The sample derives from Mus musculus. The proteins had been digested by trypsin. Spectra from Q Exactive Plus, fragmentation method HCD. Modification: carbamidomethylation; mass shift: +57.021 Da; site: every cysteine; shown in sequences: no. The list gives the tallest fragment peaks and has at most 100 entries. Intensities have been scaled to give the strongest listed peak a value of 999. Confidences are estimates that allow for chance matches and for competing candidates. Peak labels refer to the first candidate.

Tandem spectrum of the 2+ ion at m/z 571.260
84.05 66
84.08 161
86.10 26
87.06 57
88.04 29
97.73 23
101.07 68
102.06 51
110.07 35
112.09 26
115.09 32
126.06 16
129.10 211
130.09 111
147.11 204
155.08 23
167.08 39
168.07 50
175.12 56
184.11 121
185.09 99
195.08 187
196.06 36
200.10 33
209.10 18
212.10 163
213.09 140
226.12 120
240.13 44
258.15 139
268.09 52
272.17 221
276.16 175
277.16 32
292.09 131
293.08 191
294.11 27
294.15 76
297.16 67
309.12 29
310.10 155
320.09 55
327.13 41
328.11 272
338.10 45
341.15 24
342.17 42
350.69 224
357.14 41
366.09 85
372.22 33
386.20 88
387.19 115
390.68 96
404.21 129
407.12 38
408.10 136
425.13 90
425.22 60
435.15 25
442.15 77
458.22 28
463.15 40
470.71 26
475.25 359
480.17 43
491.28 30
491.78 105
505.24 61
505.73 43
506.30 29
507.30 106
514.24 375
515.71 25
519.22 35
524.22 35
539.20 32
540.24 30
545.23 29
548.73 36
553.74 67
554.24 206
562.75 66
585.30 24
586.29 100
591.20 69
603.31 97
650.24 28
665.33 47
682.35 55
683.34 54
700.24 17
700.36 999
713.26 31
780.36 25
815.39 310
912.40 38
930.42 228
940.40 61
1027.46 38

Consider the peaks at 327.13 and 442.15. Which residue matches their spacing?
That is a gap of 115.02, so it matches aspartate (D) (residue mass 115.03).

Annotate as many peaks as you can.
147.11 is y1 +K, 276.16 is y2 +E, 404.21 is y3 +Q, 475.25 is y4 +A, 603.31 is y5 +Q, 700.36 is y6 +P, 350.69 is y6++, 815.39 is y7 +D, 930.42 is y8 +D, 514.24 is y9++ +P, 212.10 is b2 +NP, 327.13 is b3 +D, 442.15 is b4 +D, 129.10 is y1-H2O, 130.09 is y1-NH3, 258.15 is y2-H2O, 386.20 is y3-H2O, 387.19 is y3-NH3, 458.22 is y4-NH3, 585.30 is y5-H2O, 586.29 is y5-NH3, 682.35 is y6-H2O, 683.34 is y6-NH3, 342.17 is y6-NH3++, 912.40 is y8-H2O, 505.24 is y9-H2O++, 505.73 is y9-NH3++, 195.08 is b2-NH3, 309.12 is b3-H2O, 310.10 is b3-NH3, 425.13 is b4-NH3, 650.24 is b6-NH3, 87.06 is a1, 184.11 is a2, 562.75 is precursor-NH3++, 185.09 is internal PD-CO, 200.10 is internal QA, 213.09 is internal PD, 226.12 is internal PQ, 297.16 is internal PQA, 328.11 is internal PDD, 341.15 is internal DPQ, 425.22 is internal PQAQ, 84.05 is imm(E-H2O), 84.08 is imm(K-NH3), 88.04 is imm(D), 101.07 is imm(Q), 102.06 is imm(E)

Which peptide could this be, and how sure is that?
NPDDPQAQEK
Estimated probability: 99%
Other contenders: none found

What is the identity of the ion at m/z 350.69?
The peak at m/z 350.69 comes from y6++, that is, the last 6 residues (PQAQEK), charge 2+.

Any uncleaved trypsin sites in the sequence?
Zero.

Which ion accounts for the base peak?
The peak at m/z 700.36 is the ion y6, which here means the last 6 residues (PQAQEK), charge 1+.

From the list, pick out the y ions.
y1, y2, y3, y4, y5, y6, y7, y8 and y9.